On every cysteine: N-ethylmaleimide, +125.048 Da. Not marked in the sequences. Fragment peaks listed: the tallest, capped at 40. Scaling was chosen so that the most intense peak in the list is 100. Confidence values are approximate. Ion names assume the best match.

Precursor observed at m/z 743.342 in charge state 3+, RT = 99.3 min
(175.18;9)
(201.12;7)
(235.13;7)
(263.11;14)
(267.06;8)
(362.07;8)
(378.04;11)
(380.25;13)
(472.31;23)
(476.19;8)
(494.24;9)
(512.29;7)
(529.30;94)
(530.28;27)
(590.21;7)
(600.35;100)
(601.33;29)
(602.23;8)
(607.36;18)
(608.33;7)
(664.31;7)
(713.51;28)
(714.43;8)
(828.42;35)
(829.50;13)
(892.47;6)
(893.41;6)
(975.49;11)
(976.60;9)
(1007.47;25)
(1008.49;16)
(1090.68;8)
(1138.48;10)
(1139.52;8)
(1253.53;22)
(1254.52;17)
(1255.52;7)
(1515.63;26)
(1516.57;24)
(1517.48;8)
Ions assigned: 175.18 (y1), 267.06 (b2), 362.07 (b3-H2O), 380.25 (b3), 472.31 (y4), 476.19 (b4-H2O), 494.24 (b4), 512.29 (y5-NH3), 529.30 (y5), 530.28 (y5 13C), 590.21 (b5-NH3), 600.35 (y6), 601.33 (y6 13C), 607.36 (b5), 608.33 (b5 13C), 664.31 (b6), 713.51 (y7), 714.43 (y7 13C), 828.42 (y8), 829.50 (y8 13C), 892.47 (b7), 975.49 (y9), 1007.47 (b8), 1008.49 (b8 13C), 1090.68 (y10), 1138.48 (b9), 1139.52 (b9 13C), 1253.53 (b10), 1254.52 (b10 13C), 1515.63 (b12), 1516.57 (b12 13C)
Candidate sequences:
1. EHINLGCDMDFDIAGPSIR, very high
Modified residues: only the fixed ones | Molecular formula: C95H146N26O32S2 | Intensity explained: 89% | Backbone bonds with an ion: 15 of 18 | Species: Homo sapiens | Residues the ladder does not order: E1-H2, P16-I18

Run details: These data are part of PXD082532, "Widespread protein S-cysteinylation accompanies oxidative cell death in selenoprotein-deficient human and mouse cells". The study covers Homo sapiens and Mus musculus. Protease used: trypsin. For these measurements the instrument was Orbitrap Fusion Lumos and fragmentation was done by HCD. Fragment tolerance: 0.5 m/z.